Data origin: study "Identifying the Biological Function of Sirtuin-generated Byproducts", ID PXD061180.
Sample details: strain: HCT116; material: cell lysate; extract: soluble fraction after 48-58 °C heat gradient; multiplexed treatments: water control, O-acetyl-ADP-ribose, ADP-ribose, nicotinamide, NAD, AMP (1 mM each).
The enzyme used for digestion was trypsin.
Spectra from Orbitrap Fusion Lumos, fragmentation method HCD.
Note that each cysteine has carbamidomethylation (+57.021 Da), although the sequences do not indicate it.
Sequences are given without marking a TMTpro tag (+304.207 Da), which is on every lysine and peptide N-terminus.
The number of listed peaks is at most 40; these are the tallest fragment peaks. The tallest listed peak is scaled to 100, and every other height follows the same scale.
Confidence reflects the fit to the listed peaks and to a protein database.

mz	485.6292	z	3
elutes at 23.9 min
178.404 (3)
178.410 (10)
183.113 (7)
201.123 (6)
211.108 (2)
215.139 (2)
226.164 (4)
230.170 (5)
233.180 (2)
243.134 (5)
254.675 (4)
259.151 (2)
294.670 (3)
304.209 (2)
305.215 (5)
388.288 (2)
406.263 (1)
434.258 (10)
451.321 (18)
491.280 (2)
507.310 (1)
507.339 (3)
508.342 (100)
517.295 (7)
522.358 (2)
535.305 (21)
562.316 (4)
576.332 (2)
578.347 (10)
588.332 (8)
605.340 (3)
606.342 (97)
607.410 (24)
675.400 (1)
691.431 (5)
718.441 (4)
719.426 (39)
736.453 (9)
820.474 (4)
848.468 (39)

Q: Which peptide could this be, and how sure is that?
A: ETAIEVGK 0.99

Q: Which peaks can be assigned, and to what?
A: internal-IE-CO = 215.139; y1(2+) = 226.164; internal-IE = 243.134; y2(2+) = 254.675; y3(2+) = 304.209; whole tag = 305.215; a1 = 406.263; b1 = 434.258; y1 = 451.321; a2 = 507.310; y2 = 508.342; b2-H2O = 517.295; b2 = 535.305; a3 = 578.347; b3-H2O = 588.332; b3 = 606.342; y3 = 607.410; a4 = 691.431; y4-H2O = 718.441; b4 = 719.426; y4 = 736.453; a5 = 820.474; b5 = 848.468